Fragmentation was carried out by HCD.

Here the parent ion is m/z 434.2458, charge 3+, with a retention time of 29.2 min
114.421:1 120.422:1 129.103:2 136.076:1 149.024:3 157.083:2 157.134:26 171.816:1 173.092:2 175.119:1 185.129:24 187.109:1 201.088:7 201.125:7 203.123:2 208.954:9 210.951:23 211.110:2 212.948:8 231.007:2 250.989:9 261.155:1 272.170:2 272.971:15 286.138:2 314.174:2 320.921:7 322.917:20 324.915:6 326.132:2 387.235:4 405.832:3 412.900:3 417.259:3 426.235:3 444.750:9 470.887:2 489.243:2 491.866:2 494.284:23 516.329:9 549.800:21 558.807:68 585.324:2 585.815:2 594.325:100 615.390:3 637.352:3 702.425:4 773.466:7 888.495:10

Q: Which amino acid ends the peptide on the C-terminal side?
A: Leucine or isoleucine, written L/I.

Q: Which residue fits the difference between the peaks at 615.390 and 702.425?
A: For a gap of 87.035, the match is serine (S), with residue mass 87.032.

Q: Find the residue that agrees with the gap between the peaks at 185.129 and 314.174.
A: The gap equals 129.045 and corresponds to glutamate (E), which has a residue mass of 129.043.

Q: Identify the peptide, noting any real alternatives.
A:
* IAEVDASVVREI (90%)

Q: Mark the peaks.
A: y5 at 615.39, y6 at 702.43, y7 at 773.47, y7++ at 387.24, y8 at 888.50, y8++ at 444.75, y9++ at 494.28, y10++ at 558.81, y11++ at 594.33, b2 at 185.13, b3 at 314.17, b11++ at 585.32, y10-H2O++ at 549.80, y11-NH3++ at 585.82, a2 at 157.13, internal-SV at 187.11

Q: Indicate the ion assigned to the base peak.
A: The annotation at m/z 594.325 is y11++, which stands for the last 11 residues (AEVDASVVREI), charge 2+.

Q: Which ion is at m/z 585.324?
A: m/z: 585.324 | Ion: b11++ | Description: the first 11 residues (IAEVDASVVRE), charge 2+

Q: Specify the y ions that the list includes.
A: y5, y6, y7, y8, y9, y10 and y11.